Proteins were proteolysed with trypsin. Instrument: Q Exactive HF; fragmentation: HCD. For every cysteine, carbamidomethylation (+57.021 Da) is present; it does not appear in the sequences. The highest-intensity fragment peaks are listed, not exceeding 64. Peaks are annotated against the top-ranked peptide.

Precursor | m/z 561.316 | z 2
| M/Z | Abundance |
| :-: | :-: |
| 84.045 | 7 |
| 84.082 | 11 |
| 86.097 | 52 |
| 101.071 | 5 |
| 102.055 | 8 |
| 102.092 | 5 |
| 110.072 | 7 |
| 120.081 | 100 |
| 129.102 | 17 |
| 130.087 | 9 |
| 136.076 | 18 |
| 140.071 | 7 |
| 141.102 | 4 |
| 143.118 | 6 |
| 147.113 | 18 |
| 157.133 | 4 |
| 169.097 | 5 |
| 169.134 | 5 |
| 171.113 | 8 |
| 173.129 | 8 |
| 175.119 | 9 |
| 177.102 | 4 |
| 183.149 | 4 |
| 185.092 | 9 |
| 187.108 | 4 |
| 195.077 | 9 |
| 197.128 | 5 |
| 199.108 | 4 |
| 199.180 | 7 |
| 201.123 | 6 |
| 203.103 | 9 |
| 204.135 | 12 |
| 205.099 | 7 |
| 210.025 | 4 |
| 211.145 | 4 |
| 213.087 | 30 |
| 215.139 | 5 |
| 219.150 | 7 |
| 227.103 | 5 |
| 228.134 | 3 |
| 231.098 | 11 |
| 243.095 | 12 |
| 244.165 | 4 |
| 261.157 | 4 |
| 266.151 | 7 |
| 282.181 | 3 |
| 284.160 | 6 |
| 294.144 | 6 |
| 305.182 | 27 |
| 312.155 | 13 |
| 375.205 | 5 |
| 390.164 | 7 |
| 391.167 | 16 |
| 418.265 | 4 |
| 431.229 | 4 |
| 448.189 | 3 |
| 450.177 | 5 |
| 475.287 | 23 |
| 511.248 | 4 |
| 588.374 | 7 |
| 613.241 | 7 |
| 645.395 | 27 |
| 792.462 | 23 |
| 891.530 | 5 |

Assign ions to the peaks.
120.081 imm(F), 86.097 imm(L/I), 213.087 b2-H2O, 645.395 y7, 305.182 y3, 475.287 y5, 792.462 y8, 147.113 y1, 129.102 y1-H2O, 312.155 b3-H2O, 204.135 y2, 231.098 b2, 84.082 imm(K-NH3), 203.103 a2, 130.087 y1-NH3, 171.113 int GI, 173.129 int TV-CO, 102.055 a1, 84.045 imm(E-H2O), 588.374 y6, 205.099 int FG, 201.123 int TV, 143.118 int GI-CO, 891.530 y9, 197.128 int LT-H2O, 375.205 int FGIG, 215.139 int LT, 418.265 y4, 187.108 y2-NH3, 177.102 int FG-CO, 228.134 int GIG

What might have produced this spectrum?
1. ETVFGIGLTGK	very high, 99%

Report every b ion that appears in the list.
b2.

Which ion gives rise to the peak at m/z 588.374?
The signal at m/z 588.374 corresponds to y6, namely the last 6 residues (IGLTGK), charge 1+.

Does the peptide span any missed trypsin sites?
None.